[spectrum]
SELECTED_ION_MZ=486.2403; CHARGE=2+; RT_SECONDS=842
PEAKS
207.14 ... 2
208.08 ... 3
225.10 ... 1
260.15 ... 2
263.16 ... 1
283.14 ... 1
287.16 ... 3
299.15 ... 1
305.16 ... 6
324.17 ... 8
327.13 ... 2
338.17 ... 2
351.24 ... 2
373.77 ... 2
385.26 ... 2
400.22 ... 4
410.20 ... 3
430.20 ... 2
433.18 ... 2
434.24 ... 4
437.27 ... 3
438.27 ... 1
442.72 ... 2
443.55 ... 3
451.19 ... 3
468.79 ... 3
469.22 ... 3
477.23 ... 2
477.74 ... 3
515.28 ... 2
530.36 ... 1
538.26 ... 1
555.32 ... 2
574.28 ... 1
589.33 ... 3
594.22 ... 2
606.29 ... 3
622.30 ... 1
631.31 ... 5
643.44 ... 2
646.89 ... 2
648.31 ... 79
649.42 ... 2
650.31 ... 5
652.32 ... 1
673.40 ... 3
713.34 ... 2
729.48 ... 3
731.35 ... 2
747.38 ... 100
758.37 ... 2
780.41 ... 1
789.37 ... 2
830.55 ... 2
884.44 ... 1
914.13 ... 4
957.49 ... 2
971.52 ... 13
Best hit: SHVYYFR - 0.60; alternatively none of these - 0.40
Ions assigned: 225.10 [b2], 305.16 [y2-NH3], 324.17 [b3], 442.72 [y6++], 477.23 [precursor-H2O++], 648.31 [y4], 747.38 [y5], 884.44 [y6]

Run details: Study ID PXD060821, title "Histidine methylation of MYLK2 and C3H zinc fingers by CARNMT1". The study's record names Caenorhabditis elegans and Homo sapiens. Acetone-precipitated or gel-excised proteins, reduced/alkylated, trypsin or Lys-C digested, ZipTip C18 cleanup; nanoElute C18 Aurora column, 30 min gradient, timsTOF Pro DDA top 10. The peptides come from proteins digested with trypsin. Instrument: timsTOF Pro.